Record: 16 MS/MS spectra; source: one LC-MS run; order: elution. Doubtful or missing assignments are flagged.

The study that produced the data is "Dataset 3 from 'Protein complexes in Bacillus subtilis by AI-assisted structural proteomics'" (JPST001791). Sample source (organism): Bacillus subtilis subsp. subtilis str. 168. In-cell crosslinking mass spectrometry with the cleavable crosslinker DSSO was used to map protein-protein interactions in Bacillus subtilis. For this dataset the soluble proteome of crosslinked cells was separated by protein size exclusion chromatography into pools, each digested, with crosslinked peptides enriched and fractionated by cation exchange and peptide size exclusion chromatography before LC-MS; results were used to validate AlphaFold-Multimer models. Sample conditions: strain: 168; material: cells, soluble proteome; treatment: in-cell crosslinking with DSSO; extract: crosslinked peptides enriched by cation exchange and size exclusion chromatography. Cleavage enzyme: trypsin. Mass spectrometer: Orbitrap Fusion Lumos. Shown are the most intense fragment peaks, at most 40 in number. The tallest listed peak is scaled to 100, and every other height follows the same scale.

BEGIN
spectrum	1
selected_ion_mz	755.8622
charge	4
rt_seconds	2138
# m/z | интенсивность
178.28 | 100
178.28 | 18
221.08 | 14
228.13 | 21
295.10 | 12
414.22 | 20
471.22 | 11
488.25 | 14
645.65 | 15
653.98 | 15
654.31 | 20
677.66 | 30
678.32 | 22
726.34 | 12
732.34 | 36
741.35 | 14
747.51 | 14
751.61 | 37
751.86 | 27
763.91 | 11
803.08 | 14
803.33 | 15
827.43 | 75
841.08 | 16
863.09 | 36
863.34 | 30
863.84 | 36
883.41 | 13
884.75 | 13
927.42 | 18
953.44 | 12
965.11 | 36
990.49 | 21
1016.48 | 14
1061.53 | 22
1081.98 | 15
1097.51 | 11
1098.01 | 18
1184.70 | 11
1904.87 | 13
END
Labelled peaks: y7++ at 414.22; y4-NH3+ at 471.22; y4+ at 488.25; b16+++ at 653.98; b16+++ 13C at 654.31; b17+++ at 677.66; prec-NH3++++ at 751.61; prec-NH3++++ 13C at 751.86; y7+ at 827.43; y8+ at 990.49; y9+ at 1061.53; b18++ at 1097.51; b18++ 13C at 1098.01
Suggested sequence: KLEEETNKEEGC[+71.0371]ITFHAYPLEPSER
ID confidence: 60%

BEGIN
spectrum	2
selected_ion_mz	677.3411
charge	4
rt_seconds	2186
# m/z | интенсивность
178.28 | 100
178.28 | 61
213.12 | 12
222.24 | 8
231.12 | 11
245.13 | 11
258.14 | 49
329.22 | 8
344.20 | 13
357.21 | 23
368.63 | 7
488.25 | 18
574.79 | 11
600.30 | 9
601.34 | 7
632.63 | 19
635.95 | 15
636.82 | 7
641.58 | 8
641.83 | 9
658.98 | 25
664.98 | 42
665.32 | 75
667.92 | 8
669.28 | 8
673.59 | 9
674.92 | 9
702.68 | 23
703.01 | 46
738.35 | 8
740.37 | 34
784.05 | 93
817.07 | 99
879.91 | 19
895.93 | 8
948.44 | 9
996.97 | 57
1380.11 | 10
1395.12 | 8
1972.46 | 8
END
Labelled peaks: int VM at 231.12; int ML at 245.13; b3+ at 258.14; a4+ at 329.22; int LVM at 344.20; b4+ at 357.21; b5+ at 488.25; b6+ at 601.34; y17+++ at 632.63; y18+++ at 664.98; y18+++ 13C at 665.32; y19+++ at 702.68; y19+++ 13C at 703.01; y20+++ at 740.37; y21+++ at 784.05; y22+++ at 817.07; y16++ at 879.91; y17++ at 948.44; y18++ at 996.97
Suggested sequence: SGLVMLLPHGYEGQGPEHSSGRIER
ID confidence: 90%

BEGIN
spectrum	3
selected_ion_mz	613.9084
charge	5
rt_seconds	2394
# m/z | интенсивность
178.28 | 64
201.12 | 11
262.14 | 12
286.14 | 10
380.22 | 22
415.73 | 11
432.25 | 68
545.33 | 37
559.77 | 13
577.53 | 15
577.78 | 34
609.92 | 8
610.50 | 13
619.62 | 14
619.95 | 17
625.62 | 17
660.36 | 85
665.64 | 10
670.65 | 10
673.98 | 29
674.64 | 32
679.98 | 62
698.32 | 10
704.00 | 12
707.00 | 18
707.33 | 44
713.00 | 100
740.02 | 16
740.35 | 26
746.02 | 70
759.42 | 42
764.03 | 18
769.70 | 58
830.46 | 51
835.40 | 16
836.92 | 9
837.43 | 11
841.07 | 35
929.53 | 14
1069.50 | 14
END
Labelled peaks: y2+ at 262.14; int AVD at 286.14; y7++ at 380.22; y8++ at 415.73; y4+ at 432.25; y5+ at 545.33; prec-NH3^5 at 610.50; b16+++ at 625.62; y6+ at 660.36; b17+++ at 679.98; int PHTHYA at 707.33; b18+++ at 713.00; b19+++ at 746.02; y7+ at 759.42; b20+++ at 769.70; y8+ at 830.46; b22+++ at 841.07; y9+ at 929.53
Suggested sequence: QEKPHTHYAGFTPEHNYVVAVDLGIDK
ID confidence: 90%

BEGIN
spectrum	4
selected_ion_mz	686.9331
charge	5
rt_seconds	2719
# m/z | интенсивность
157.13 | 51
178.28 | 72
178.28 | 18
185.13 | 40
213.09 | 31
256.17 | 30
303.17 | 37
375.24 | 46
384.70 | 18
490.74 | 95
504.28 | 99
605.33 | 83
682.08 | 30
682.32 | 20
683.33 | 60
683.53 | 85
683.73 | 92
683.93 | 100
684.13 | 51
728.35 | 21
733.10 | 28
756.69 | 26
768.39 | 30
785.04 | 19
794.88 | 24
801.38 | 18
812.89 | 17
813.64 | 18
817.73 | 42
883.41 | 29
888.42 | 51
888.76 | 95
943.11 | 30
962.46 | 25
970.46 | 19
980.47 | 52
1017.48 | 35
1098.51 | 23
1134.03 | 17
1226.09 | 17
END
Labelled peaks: a2+ at 157.13; b2+ at 185.13; int PD at 213.09; b3+ at 256.17; y5++ at 303.17; y3+ at 375.24; y6++ at 384.70; y8++ at 490.74; y4+ at 504.28; y5+ at 605.33; prec-H2O^5 at 683.33; prec-NH3^5 at 683.53; prec-NH3^5 13C at 683.73; prec-NH3^5 13C2 at 683.93; prec-NH3^5 13C3 at 684.13; y6+ at 768.39; b22+++ at 817.73; y7+ at 883.41; b24+++ at 888.42; b24+++ 13C at 888.76; y8-H2O+ at 962.46; y8+ at 980.47; b22++ at 1226.09
Suggested sequence: ALAYGEQTNIPHHMVKPYDGEVPDYTESLR
ID confidence: 90%

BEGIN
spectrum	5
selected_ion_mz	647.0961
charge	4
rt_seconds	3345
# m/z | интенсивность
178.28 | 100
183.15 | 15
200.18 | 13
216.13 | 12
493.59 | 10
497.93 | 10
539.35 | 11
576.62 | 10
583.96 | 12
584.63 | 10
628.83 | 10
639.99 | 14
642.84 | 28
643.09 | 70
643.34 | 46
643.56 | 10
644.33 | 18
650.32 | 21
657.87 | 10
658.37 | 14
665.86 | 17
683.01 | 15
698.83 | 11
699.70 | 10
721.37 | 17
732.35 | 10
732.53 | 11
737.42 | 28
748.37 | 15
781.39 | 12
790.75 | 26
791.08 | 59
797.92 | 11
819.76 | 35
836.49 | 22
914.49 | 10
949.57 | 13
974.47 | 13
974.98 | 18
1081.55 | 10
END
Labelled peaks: b2+ at 216.13; b5+ at 539.35; y15+++ at 576.62; b15+++ at 583.96; prec-NH3++++ at 642.84; prec-NH3++++ 13C at 643.09; prec-NH3++++ 13C2 at 643.34; y12++ at 665.86; y18+++ at 683.01; y13-H2O++ at 721.37; y7+ at 737.42; y21+++ at 790.75; y21+++ 13C at 791.08; y22+++ at 819.76; y8+ at 836.49; y9+ at 949.57; y17++ at 974.47; y17++ 13C at 974.98
Suggested sequence: KSPILVYGHMEPHM[Oxidation]IVSFLGSVK
ID confidence: 55%
Not ruled out: KSPILVYGHM[Oxidation]EPHMIVSFLGSVK, 30%
Same sequence; the site is what is uncertain.

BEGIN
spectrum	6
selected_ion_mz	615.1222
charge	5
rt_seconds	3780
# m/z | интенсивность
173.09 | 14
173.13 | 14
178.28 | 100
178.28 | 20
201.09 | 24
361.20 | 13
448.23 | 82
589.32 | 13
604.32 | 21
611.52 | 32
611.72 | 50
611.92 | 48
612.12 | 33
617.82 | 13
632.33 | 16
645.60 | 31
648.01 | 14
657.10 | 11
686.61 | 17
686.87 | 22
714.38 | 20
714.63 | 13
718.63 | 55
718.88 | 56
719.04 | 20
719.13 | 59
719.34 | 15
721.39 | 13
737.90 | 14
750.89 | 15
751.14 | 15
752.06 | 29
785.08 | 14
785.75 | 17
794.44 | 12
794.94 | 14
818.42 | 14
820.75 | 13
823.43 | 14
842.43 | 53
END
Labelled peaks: a2+ at 173.09; b2+ at 201.09; y2+ at 361.20; y3+ at 448.23; y5+ at 604.32; prec-H2O^5 at 611.52; prec-NH3^5 at 611.72; prec-NH3^5 13C at 611.92; prec-NH3^5 13C2 at 612.12; b19+++ at 719.04; y6+ at 719.34; y13++ at 737.90; b20+++ at 752.06; b21+++ at 785.08; y14++ at 794.44; y14++ 13C at 794.94; y7+ at 818.42; b22+++ at 823.43; b23+++ at 842.43
Suggested sequence: AEQYRTEAGDHLLIAVHHLVVDGVSWR
ID confidence: 90%

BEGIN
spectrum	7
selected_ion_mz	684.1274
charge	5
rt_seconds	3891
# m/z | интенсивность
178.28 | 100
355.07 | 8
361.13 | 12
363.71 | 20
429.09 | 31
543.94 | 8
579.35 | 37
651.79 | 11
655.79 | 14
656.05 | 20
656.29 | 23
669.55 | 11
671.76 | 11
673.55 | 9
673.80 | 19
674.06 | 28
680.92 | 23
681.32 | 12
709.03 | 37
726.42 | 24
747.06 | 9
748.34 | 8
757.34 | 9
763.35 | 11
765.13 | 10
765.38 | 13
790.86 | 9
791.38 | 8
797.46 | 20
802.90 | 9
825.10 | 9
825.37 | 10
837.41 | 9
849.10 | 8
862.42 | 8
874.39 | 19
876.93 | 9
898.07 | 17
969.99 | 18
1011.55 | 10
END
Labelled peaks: b2+ at 361.13; y6++ at 363.71; y5+ at 579.35; y6+ at 726.42; y7+ at 797.46
Suggested sequence: WC[+71.0371]GANGIDKVETLSDHRDMSFGEAFGVYIK
ID confidence: 60%

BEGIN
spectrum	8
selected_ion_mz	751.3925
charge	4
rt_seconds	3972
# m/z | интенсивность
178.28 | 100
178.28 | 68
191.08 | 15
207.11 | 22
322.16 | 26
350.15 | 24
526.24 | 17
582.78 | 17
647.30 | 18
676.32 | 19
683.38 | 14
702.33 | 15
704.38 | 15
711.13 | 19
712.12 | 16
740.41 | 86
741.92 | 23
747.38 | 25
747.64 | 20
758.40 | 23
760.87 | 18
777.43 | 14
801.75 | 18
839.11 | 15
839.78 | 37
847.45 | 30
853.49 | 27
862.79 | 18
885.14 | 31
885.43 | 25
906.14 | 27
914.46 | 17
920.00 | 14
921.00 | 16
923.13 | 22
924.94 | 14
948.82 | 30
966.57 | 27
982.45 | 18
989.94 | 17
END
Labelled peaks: a2+ at 322.16; b2+ at 350.15; b8++ at 526.24; b9++ at 582.78; b10++ at 647.30; y7+ at 683.38; y8+ at 740.41; y16++ at 741.92; b13++ at 760.87; y17++ at 777.43; y26+++ at 847.45; y9+ at 853.49; y27+++ at 885.14; y20++ at 920.00; b17-H2O++ at 924.94; y10+ at 966.57
Suggested sequence: YWLAEHHNIEGVASSATAVLIGHIAGGTK
ID confidence: 90%

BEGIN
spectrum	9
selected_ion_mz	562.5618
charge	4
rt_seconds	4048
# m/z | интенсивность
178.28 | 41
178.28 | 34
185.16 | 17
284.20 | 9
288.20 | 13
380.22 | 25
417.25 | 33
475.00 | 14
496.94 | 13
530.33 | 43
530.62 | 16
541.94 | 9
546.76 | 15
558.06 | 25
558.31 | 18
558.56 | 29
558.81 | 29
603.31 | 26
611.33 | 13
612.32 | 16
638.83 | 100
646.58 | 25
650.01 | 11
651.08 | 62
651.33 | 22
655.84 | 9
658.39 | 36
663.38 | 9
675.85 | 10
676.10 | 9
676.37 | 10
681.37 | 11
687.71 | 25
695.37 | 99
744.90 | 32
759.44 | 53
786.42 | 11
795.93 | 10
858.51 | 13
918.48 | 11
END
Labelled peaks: int AIV at 284.20; y2+ at 288.20; y6++ at 380.22; y3+ at 417.25; b14+++ at 496.94; y4+ at 530.33; b15+++ at 530.62; b10++ at 546.76; prec-H2O++++ at 558.06; prec-NH3++++ at 558.31; prec-NH3++++ 13C at 558.56; prec-NH3++++ 13C2 at 558.81; b11++ at 603.31; b12++ at 638.83; y5+ at 658.39; b13++ at 695.37; b14++ at 744.90; y6+ at 759.44; b15-H2O++ at 786.42; y7+ at 858.51
Suggested sequence: HFSLLAGDHNLAIVTQLELR
ID confidence: 90%

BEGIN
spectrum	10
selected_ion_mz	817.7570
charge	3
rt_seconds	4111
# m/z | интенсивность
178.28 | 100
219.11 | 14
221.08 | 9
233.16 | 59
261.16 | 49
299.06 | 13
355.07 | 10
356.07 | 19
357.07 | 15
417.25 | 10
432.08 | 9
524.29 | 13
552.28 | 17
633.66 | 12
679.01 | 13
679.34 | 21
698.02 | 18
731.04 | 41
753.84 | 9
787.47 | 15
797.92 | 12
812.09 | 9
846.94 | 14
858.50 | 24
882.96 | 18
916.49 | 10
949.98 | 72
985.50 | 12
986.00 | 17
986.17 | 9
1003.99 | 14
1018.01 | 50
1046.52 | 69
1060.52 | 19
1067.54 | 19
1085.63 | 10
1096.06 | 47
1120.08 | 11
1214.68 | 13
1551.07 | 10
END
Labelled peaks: a2+ at 233.16; b2+ at 261.16; b4+ at 417.25; y20+++ at 698.02; y21+++ at 731.04; y8+ at 787.47; y16++ at 846.94; y9+ at 858.50; y19++ at 1018.01; y20++ at 1046.52; y11+ at 1085.63; y21++ at 1096.06; y12+ at 1214.68
Suggested sequence: FIVGPC[+71.0371]AVESYEQVAEVAAAAKK
ID confidence: 90%

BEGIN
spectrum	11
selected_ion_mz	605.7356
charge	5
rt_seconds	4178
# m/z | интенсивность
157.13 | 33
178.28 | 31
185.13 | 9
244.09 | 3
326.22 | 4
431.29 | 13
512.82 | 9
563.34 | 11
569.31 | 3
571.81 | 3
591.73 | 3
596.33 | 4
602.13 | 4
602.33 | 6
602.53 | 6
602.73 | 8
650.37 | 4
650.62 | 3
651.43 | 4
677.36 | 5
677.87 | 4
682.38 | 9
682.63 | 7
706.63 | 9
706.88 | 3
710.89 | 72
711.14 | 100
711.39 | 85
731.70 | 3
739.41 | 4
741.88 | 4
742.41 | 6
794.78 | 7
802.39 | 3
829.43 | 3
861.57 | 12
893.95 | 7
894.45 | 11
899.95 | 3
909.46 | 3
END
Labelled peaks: a2+ at 157.13; b2+ at 185.13; y5++ at 326.22; y7++ at 431.29; y8++ at 512.82; y9++ at 563.34; prec-H2O^5 at 602.13; prec-NH3^5 at 602.33; prec-NH3^5 13C at 602.53; prec-NH3^5 13C2 at 602.73; y5+ at 651.43; y20+++ at 794.78; b15++ at 829.43; y7+ at 861.57; b16++ at 893.95; b16++ 13C at 894.45
Suggested sequence: AINESKPSFIRVEADELTYPLHIIIR
ID confidence: 90%

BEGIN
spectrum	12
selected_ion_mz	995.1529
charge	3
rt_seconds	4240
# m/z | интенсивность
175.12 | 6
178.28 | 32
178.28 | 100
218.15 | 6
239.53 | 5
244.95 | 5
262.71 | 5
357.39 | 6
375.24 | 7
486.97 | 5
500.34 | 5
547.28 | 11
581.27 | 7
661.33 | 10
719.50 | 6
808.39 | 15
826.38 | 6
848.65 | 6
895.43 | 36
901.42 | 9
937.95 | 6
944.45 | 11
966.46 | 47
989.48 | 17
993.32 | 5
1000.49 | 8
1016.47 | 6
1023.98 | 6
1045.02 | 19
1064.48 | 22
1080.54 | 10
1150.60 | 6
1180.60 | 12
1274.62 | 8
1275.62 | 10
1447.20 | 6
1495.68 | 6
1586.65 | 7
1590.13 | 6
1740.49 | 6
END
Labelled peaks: y1+ at 175.12; y3+ at 375.24; y5+ at 547.28; b11++ at 581.27; y6+ at 661.33; y7+ at 808.39; b8-H2O+ at 826.38; y8+ at 895.43; b9+ at 901.42; y9+ at 966.46; prec-NH3+++ at 989.48; b19-H2O++ at 1000.49; b20++ at 1045.02; b10+ at 1064.48; y11+ at 1180.60; b12+ at 1274.62; b12+ 13C at 1275.62
Suggested sequence: ATYGNHSLGYPILGTEETLASFNGDSLR
ID confidence: 90%

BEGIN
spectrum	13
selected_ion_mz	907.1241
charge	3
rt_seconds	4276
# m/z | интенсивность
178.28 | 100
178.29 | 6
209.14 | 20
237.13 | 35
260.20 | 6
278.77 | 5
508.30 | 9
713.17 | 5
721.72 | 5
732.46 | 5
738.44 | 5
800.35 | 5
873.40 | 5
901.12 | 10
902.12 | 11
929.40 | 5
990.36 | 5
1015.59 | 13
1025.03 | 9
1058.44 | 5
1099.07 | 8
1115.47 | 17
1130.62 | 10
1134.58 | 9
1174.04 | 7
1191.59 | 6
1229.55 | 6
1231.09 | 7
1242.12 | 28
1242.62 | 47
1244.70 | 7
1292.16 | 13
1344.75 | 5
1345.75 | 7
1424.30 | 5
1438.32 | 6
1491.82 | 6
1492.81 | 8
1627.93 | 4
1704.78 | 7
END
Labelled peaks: a2+ at 209.14; b2+ at 237.13; y2+ at 260.20; y9++ at 508.30; b7+ at 800.35; prec-H2O+++ at 901.12; b8+ at 929.40; y9+ at 1015.59; y18++ at 1025.03; b9+ at 1058.44; b10+ at 1115.47; y10+ at 1130.62; b21++ at 1174.04; y21++ at 1191.59; y22++ at 1242.12; y22++ 13C at 1242.62; y12+ at 1344.75; y12+ 13C at 1345.75; y13+ at 1491.82; y13+ 13C at 1492.81; b15+ at 1704.78
Suggested sequence: HVTDAFEEEGIFTLDGSNRLDILK
ID confidence: 99%

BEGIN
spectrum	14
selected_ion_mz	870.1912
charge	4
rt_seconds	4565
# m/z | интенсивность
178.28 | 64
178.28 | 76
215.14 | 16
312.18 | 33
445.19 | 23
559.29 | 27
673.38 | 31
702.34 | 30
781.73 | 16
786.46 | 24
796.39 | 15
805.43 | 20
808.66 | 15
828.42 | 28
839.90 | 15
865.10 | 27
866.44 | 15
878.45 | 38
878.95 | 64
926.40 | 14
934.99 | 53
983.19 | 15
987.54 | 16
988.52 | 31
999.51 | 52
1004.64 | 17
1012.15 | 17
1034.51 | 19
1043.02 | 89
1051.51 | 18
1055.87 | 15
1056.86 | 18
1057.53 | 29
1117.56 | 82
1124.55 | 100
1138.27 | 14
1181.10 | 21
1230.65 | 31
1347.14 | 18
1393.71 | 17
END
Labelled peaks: int LT at 215.14; y5++ at 312.18; int LSDE at 445.19; b10++ at 559.29; b6+ at 673.38; b7+ at 786.46; b14-H2O++ at 796.39; y14++ at 878.45; y14++ 13C at 878.95; y15++ at 934.99; b9+ at 988.52; y16++ at 999.51; y17-NH3++ at 1034.51; y17++ at 1043.02; b18++ at 1051.51; b10+ at 1117.56; y18++ at 1124.55; y19++ at 1181.10; b11+ at 1230.65; b12+ at 1393.71
Suggested sequence: GRNVFVLSDEIYSELTYDRPHYSIATYLR
ID confidence: 90%

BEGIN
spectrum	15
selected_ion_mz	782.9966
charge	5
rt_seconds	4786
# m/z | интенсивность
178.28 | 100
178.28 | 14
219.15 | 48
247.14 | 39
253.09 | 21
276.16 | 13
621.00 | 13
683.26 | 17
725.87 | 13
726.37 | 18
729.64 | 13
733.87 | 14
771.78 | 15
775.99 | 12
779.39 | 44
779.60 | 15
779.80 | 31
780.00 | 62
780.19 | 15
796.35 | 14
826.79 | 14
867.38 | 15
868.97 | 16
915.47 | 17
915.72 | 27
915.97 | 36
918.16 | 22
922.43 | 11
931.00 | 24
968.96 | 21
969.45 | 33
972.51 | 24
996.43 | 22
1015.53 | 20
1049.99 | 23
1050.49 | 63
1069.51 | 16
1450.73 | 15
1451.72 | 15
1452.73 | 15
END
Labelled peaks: b2+ at 253.09; y2+ at 276.16; y16+++ at 621.00; b6+ at 683.26; y12++ at 733.87; prec-H2O^5 at 779.39; prec-NH3^5 at 779.60; prec-NH3^5 13C at 779.80; prec-NH3^5 13C2 at 780.00; prec-NH3^5 13C3 at 780.19; b7+ at 796.35; b8+ at 867.38; y23+++ at 918.16; y7+ at 922.43; y16++ at 931.00; y24+++ at 972.51; b9+ at 996.43; y25+++ at 1015.53; y8+ at 1069.51
Suggested sequence: DHSLDDLAEYFQTHHIKPLALNALVFFNNRDEK
ID confidence: 90%

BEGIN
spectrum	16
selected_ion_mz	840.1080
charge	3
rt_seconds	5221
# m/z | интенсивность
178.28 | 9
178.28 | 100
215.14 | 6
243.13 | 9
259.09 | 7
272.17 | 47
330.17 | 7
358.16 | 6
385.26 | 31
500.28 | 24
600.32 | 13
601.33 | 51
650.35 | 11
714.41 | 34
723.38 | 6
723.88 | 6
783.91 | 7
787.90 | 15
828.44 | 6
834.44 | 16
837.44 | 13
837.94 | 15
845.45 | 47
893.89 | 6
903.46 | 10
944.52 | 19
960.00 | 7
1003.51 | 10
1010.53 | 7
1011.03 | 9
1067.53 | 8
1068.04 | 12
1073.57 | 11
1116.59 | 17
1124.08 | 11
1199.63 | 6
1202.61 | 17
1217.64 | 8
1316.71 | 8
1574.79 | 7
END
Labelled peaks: a2+ at 215.14; b2+ at 243.13; int EE at 259.09; y2+ at 272.17; int TVE at 330.17; int VEE at 358.16; y3+ at 385.26; y4+ at 500.28; b10-H2O++ at 600.32; y5+ at 601.33; y6+ at 714.41; b12++ at 723.38; b12++ 13C at 723.88; b13++ at 787.90; y7-NH3+ at 828.44; prec-NH3+++ at 834.44; b14++ at 837.44; b14++ 13C at 837.94; y7+ at 845.45; y8+ at 944.52; b8+ at 1003.51; b18++ at 1067.53; b18++ 13C at 1068.04; y9+ at 1073.57; b9+ at 1116.59; b19++ at 1124.08; b10-H2O+ at 1199.63; y10+ at 1202.61; b10+ at 1217.64; b11+ at 1316.71; b13+ at 1574.79
Suggested sequence: IEFEKLDQITVEEVMLTDIPR
ID confidence: 99%